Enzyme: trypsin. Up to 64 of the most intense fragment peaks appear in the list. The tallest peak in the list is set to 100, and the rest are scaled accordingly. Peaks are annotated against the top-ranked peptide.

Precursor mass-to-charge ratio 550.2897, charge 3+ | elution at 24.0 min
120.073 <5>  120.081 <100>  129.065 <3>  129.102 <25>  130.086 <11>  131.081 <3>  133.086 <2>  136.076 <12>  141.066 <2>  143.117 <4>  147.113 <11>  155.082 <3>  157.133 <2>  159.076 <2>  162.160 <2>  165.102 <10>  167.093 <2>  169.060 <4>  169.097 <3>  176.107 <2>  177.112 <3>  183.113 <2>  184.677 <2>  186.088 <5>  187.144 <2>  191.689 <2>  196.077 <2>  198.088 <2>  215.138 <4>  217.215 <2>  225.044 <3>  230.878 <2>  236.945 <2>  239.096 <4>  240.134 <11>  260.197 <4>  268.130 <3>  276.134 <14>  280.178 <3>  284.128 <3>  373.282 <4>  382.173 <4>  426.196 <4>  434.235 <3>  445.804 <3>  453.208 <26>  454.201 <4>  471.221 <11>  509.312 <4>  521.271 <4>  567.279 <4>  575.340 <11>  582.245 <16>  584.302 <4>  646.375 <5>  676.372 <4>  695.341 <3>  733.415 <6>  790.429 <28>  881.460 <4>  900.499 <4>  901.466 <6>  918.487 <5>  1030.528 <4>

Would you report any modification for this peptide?
No, nothing to report.

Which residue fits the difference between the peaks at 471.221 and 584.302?
They sit 113.081 apart, and that matches leucine or isoleucine (L/I) (residue mass 113.084).

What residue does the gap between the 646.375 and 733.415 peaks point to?
The spacing of 87.040 matches serine (S), whose residue mass is 87.032.

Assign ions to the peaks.
y1 +K at 147.113 | y2 +L at 260.197 | y3 +L at 373.282 | y3²⁺ at 187.144 | y5 +SD at 575.340 | y6 +A at 646.375 | y7 +S at 733.415 | y8 +G at 790.429 | y9 +Q at 918.487 | b5 at 471.221 | b6 +I at 584.302 | y1-H2O at 129.102 | y1-NH3 at 130.086 | y9-NH3 at 901.466 | b2-H2O at 169.060 | b3-H2O at 268.130 | b4-H2O at 382.173 | b5-H2O at 453.208 | b6-NH3 at 567.279 | a2 at 159.076 | int(NA) at 186.088 | int(FQ) at 276.134 | imm(F) at 120.081

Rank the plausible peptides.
{"EGVNAIFQGSASDLLK": "firm, 99%"}

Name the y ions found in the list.
y1, y2, y3, y5, y6, y7, y8 and y9.

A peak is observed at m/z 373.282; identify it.
The ion observed at m/z 373.282 is y3. It represents the last 3 residues (LLK), charge 1+.

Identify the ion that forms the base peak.
m/z 120.081 = imm(F); the immonium ion of phenylalanine.

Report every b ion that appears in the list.
b5 and b6.